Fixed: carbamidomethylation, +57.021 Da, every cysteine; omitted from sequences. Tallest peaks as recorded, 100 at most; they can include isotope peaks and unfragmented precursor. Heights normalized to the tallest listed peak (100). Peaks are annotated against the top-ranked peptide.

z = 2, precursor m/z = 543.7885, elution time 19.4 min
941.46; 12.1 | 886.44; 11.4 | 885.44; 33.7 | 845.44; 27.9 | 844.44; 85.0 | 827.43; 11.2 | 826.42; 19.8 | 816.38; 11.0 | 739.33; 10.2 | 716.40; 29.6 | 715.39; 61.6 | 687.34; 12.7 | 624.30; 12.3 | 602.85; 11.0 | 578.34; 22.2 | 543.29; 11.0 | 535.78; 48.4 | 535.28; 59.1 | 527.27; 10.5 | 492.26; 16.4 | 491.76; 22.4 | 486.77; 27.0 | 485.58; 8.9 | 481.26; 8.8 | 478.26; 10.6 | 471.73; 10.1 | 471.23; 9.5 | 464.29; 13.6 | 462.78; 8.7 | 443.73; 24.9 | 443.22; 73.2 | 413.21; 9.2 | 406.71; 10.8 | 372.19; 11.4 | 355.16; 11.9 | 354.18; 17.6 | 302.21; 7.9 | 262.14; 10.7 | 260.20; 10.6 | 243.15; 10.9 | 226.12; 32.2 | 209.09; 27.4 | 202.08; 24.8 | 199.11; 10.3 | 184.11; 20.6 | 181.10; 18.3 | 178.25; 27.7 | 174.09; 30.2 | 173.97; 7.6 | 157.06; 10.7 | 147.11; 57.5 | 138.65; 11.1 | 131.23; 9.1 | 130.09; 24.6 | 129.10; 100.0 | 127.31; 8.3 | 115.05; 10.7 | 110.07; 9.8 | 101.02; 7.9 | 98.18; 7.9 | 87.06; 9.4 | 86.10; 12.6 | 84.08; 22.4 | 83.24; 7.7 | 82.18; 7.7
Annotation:
84.08 → imm K-NH3
86.10 → imm L/I
87.06 → a1
110.07 → imm H
129.10 → y1-H2O
130.09 → y1-NH3
147.11 → y1
226.12 → b2-NH3
243.15 → b2
260.20 → y2
354.18 → b3-H2O
355.16 → b3-NH3
372.19 → b3
464.29 → y4
478.26 → y8-NH3^2+
486.77 → y8^2+
535.28 → prec-NH3^2+
535.78 → prec-NH3^2+ isotope
578.34 → y5
715.39 → y6
716.40 → y6 isotope
826.42 → y7-H2O
827.43 → y7-H2O isotope
844.44 → y7
845.44 → y7 isotope
Suggested sequence: NKEHNFGLK
Conf.: 99%
Modifications: none | Molecular formula: C48H75N15O14 | Calculated mass: 1085.5618 Da | Intensity explained: 55% | Source protein: Uncharacterized protein (CTI18_12820, A0A2G8I8C7) | Location: 100-108 | Species: Prevotella intermedia | Observed mass: 1085.562 Da

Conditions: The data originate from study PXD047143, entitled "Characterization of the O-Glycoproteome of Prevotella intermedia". Sample: Prevotella intermedia ATCC 25611 = DSM 20706. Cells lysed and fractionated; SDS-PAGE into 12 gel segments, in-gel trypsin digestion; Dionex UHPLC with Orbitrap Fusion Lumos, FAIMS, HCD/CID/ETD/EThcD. Recorded for this sample: strain: ATCC 25611. The protein sample was treated with trypsin for digestion. Instrument = Orbitrap Fusion Lumos.